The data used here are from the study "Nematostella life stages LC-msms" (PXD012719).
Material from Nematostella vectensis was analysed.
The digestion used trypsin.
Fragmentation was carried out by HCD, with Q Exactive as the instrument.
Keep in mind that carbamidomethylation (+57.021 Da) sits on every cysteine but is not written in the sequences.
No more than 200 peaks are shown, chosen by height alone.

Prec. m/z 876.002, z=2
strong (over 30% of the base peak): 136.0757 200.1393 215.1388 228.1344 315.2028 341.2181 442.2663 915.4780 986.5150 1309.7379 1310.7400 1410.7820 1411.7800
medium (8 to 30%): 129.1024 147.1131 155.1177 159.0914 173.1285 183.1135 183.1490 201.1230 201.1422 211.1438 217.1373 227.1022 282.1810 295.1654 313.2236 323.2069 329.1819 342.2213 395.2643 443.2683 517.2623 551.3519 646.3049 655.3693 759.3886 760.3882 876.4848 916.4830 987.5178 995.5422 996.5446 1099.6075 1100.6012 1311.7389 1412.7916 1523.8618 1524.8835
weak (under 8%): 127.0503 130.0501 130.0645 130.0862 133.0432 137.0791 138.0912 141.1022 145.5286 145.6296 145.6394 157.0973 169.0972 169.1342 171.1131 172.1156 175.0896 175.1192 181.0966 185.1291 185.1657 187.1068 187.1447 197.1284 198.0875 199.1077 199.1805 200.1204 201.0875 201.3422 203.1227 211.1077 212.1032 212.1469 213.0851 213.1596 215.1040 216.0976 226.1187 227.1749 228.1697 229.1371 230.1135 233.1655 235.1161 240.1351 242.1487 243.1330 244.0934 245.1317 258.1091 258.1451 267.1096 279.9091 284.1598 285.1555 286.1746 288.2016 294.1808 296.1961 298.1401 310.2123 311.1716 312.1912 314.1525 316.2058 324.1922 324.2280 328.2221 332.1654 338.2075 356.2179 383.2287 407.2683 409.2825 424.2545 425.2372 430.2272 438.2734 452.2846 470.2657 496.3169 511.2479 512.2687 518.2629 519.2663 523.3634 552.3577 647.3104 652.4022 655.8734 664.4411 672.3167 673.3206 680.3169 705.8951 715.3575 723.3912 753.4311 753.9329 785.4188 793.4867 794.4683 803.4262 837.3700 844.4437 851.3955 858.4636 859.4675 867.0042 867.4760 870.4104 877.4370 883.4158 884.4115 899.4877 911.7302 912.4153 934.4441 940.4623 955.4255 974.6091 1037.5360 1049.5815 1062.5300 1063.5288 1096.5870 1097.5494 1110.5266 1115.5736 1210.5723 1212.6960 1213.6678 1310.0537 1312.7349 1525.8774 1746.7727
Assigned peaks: 129.10 y1-H2O, 130.09 y1-NH3, 141.10 internal PA-CO, 147.11 y1, 157.10 internal GV, 169.10 internal PA, 171.11 internal TP-CO, 181.10 internal TP-H2O, 183.15 internal PL-CO, 185.13 internal LA, 185.17 internal VL-CO, 187.14 internal LT-CO, 197.13 internal LT-H2O, 199.11 internal TP, 199.18 internal LL-CO, 200.14 a2, 201.12 y2-NH3, 201.14 a2 iso1, 211.11 b2-NH3, 211.14 internal PL, 212.15 internal PL iso1, 213.09 internal DP, 213.16 internal VL, 215.14 internal LT, 227.17 internal LL, 228.13 b2, 229.14 b2 iso1, 242.15 internal LAG, 243.13 internal LE, 294.18 internal LTP-H2O, 310.21 internal LLT-H2O, 312.19 internal LTP, 313.22 a3, 315.20 y3, 316.21 y3 iso1, 323.21 b3-H2O, 324.19 b3-NH3, 324.23 internal PLL, 328.22 internal LLT, 341.22 b3, 342.22 b3 iso1, 395.26 internal PLLA, 424.25 b4-H2O, 425.24 b4-NH3, 430.23 y4, 442.27 b4, 443.27 b4 iso1, 452.28 internal PLLAG, 517.26 y5, 518.26 y5 iso1, 519.27 y5 iso2, 551.35 internal PLLAGV, 552.36 internal PLLAGV iso1, 646.30 y6, 647.31 y6 iso1, 652.40 b6, 655.37 y13 2+, 655.87 y13 2+ iso1, 705.90 y14 2+, 753.43 y15-H2O 2+, 753.93 y15-H2O 2+ iso1, 759.39 y7, 760.39 y7 iso1, 858.46 y8, 859.47 y8 iso1, 867.00 p-H2O 2+, 915.48 y9, 916.48 y9 iso1, 974.61 b10-H2O, 986.52 y10, 987.52 y10 iso1, 1099.61 y11, 1100.60 y11 iso1, 1309.74 y13, 1310.74 y13 iso1, 1311.74 y13 iso2, 1312.73 y13 iso3, 1410.78 y14, 1411.78 y14 iso1, 1412.79 y14 iso2, 1523.86 y15
Proposed peptides:
#1 NLLTPLLAGVLESDPAK (confidence 99%)
Mods: none
Formula: C79H135N19O25
Calculated mass: 1749.9877 Da
Explained intensity: 73%
Backbone bonds with an ion: 13 of 16
Precursor neutral mass: 1749.989 Da
Residues the ladder does not order: N1-L2, P5-L6, P15-A16